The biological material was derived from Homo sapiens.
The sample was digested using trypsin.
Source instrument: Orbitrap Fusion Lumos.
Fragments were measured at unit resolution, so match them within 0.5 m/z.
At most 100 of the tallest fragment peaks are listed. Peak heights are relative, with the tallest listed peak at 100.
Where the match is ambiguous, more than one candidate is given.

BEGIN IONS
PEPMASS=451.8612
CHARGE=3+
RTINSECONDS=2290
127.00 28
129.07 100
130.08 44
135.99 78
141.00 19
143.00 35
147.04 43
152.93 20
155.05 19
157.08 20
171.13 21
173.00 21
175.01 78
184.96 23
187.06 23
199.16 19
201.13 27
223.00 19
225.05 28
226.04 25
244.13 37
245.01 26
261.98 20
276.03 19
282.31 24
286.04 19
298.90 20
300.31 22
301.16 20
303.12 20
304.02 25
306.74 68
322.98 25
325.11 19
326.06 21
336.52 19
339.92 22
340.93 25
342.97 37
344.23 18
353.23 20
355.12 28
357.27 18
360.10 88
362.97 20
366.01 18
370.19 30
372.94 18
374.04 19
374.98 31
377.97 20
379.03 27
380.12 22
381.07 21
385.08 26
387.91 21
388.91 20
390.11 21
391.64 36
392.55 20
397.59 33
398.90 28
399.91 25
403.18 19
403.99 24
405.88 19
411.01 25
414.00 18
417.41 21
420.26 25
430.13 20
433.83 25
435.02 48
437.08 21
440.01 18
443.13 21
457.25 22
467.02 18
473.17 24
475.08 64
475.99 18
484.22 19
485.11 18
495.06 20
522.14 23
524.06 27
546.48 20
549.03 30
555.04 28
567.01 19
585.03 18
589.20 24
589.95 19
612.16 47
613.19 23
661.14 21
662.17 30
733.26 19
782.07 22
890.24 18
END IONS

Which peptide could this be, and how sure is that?
M[Oxidation]NM[Oxidation]YGLHDGQR
Certainty: high, 99%

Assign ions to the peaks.
135.99 = imm. Y, 175.01 = y1, 261.98 = b2, 303.12 = y2, 306.74 = y5²⁺, 360.10 = y3, 391.64 = y7²⁺, 473.17 = y8²⁺, 475.08 = y4, 475.99 = y4 M+1, 612.16 = y5, 613.19 = y5 M+1